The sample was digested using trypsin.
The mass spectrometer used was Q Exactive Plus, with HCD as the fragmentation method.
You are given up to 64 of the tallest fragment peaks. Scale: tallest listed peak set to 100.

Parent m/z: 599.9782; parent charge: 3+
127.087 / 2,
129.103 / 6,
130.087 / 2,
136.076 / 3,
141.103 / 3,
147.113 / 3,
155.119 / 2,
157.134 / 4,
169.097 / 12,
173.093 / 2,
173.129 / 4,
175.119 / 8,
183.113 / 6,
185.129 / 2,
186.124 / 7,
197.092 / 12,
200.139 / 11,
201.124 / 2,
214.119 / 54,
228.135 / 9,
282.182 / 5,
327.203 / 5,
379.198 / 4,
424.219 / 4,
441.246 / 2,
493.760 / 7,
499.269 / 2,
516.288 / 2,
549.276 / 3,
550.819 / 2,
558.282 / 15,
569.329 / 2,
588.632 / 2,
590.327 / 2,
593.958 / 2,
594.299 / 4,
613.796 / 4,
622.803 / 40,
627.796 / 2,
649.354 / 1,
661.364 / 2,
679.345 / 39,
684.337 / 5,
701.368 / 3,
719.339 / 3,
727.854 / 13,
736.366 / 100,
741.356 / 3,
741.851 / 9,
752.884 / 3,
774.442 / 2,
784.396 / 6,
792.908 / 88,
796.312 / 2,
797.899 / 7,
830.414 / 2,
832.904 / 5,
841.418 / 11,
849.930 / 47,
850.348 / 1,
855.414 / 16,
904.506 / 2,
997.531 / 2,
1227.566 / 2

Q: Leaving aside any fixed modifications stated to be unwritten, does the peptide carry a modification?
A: None.

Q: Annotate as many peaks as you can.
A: {"175.119": "y1", "186.124": "a2", "197.092": "b2-NH3", "200.139": "int NI-CO", "214.119": "b2", "228.135": "int NI", "327.203": "b3", "424.219": "b4-NH3", "441.246": "b4", "493.760": "y8 2+", "516.288": "y4", "558.282": "y9 2+", "594.299": "precursor-NH3 3+", "613.796": "y10-H2O 2+", "622.803": "y10 2+", "679.345": "y11 2+", "684.337": "y6-NH3", "701.368": "y6", "727.854": "y12-NH3 2+", "736.366": "y12 2+", "784.396": "y13-NH3 2+", "792.908": "y13 2+", "830.414": "y7", "841.418": "y14-NH3 2+", "849.930": "y14 2+", "1227.566": "y10-NH3"}

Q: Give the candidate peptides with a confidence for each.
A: VNINIEEREGQNNIR 99%

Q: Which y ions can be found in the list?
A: y1, y4, y6, y7, y8, y9, y10, y11, y12, y13 and y14.

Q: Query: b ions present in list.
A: b2, b3 and b4.

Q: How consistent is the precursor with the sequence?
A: By calculation the m/z is 599.9783, which means an error of -0.1 ppm.